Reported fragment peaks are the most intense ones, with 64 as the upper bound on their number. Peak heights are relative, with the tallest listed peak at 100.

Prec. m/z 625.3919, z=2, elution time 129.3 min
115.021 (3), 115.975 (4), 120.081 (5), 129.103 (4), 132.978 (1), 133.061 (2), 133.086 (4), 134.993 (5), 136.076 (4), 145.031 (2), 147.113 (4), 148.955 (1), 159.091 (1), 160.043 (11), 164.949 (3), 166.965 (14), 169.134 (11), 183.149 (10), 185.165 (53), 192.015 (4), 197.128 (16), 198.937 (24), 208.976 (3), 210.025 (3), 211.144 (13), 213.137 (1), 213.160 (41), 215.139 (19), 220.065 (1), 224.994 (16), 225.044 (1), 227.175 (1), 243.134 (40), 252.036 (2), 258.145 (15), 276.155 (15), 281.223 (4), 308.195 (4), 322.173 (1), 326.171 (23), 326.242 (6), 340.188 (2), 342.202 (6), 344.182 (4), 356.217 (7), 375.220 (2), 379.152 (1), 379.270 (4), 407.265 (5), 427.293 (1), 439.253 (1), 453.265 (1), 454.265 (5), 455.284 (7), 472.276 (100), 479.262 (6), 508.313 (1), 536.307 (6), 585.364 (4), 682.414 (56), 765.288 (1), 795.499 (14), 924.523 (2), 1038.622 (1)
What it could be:
* LVIEIPLPVEK (prob. 99%)
Modifications: none; Theoretical neutral mass: 1248.7693 Da; Precursor mass error: -0.1 ppm; Explained intensity: 78%; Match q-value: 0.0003; Species: Ixodes scapularis
Marked peaks: 129.103 = y1-H2O+, 147.113 = y1+, 169.134 = int(PV-CO), 183.149 = int(IP-CO), 185.165 = a2+, 197.128 = int(PV), 211.144 = int(IP), 213.160 = b2+, 215.139 = int(IE-CO), 243.134 = int(IE), 258.145 = y2-H2O+, 276.155 = y2+, 308.195 = int(PLP), 322.173 = int(EIP-H2O), 326.171 = int(PVE), 326.242 = b3+, 340.188 = int(EIP), 342.202 = int(VIE), 356.217 = int(IEI), 375.220 = y3+, 407.265 = int(PLPV), 427.293 = a4+, 439.253 = int(LPVE), 454.265 = y4-H2O+, 455.284 = b4+, 472.276 = y4+, 536.307 = int(PLPVE), 585.364 = y5+, 682.414 = y6+, 795.499 = y7+

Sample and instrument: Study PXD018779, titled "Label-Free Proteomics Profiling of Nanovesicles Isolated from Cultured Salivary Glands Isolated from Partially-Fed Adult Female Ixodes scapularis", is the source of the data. Species sampled: Ixodes scapularis. Recorded for this sample: material: salivary gland extracellular vesicles; time: partially fed adult female, 24 hours ex vivo culture; medium: L15C300 vesicle-free medium; extract: sucrose gradient vesicle fraction. The proteins had been digested by trypsin. MS instrument: Q Exactive HF.